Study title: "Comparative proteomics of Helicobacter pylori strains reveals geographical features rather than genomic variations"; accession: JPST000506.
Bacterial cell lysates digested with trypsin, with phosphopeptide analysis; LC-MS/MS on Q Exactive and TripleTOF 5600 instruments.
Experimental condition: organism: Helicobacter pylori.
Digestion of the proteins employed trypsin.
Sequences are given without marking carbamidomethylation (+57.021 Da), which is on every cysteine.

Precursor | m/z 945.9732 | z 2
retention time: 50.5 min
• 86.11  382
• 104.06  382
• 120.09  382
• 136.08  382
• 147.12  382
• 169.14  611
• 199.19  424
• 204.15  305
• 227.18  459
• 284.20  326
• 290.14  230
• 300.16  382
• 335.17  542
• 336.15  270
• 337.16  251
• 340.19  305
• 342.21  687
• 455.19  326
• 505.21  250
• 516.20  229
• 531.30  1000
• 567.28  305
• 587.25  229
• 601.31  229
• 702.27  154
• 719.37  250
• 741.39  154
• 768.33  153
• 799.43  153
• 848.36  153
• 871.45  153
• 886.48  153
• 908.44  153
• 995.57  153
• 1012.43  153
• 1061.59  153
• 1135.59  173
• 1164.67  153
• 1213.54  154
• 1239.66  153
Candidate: ILDAMGDLMVLGMPVMGK (0.60)
Measured neutral mass: 1889.932 Da
Fragment matches: 335.17 [y3], 531.30 [y5], 601.31 [b6], 719.37 [y7]